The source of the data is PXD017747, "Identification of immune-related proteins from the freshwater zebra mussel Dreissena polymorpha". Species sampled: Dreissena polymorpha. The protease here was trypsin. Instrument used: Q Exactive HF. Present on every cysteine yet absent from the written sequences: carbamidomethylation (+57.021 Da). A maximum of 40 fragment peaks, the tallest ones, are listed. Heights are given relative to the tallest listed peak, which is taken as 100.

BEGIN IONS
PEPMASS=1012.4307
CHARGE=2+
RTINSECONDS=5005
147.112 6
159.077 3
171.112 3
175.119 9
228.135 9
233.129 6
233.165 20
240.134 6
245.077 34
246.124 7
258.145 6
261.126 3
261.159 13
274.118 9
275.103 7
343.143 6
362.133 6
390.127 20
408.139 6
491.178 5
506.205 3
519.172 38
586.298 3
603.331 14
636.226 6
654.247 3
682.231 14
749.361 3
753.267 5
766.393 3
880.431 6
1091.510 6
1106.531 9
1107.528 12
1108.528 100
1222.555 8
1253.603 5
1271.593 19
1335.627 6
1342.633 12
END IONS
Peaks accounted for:
- 175.119: y1+
- 603.331: y5+
- 766.393: y6+
- 880.431: y7+
- 1108.528: y9+
- 1271.593: y10+
- 1342.633: y11+
- 275.103: b2+
- 390.127: b3+
- 519.172: b4+
- 682.231: b5+
- 753.267: b6+
- 586.298: y5-NH3+
- 749.361: y6-NH3+
- 1091.510: y9-NH3+
- 1253.603: y10-H2O+
- 362.133: a3+
- 491.178: a4+
- 245.077: internal-DE
- 343.143: internal-PMN
- 408.139: internal-YDE
- 506.205: internal-YPMN
Putative IDs:
1. (pyro)-QYDEYAYPMNYPSMLR, probability 0.99
Modified residues: cyclisation to pyroglutamate on the N-terminus; Molecular formula: C92H126N20O28S2; Calculated mass: 2022.8492 Da; Backbone bonds with an ion: 10 of 15; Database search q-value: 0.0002; Species: Dreissena polymorpha; Observed mass: 2022.847 Da